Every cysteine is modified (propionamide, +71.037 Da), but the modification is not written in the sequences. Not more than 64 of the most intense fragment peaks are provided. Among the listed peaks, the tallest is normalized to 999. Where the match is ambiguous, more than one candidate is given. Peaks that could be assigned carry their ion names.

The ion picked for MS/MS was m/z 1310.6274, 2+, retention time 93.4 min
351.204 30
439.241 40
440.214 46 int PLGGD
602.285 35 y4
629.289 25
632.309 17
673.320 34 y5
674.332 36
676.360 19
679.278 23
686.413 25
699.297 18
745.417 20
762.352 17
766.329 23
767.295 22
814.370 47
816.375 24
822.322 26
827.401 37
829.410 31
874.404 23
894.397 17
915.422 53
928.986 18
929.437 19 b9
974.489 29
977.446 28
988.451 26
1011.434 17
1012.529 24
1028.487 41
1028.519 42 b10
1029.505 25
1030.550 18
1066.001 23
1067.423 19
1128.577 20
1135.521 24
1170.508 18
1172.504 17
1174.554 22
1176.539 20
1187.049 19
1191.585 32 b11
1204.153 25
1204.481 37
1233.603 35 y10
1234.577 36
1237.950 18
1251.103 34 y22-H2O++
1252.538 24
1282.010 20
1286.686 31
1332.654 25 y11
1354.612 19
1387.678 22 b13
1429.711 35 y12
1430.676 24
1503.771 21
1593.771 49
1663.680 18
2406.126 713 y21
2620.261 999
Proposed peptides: {"TIPLGGDCTVYPVFVNEAAYYEK": "90%"}
Chemical formula: C121H178N26O37S | Calculated mass: 2619.2567 Da | Precursor error: -6.3 ppm | Matched intensity: 32% | Source protein: Aspartoacylase (ASPA, P45381) | Location: 269-291 | Organism: Homo sapiens | Observed mass: 2619.240 Da

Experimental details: The sample is from Homo sapiens. Sample conditions: material: cerebral cortex; clinical group: Alzheimer disease; extract: sarkosyl-insoluble fraction. The protease here was trypsin. Acquisition instrument: timsTOF Pro.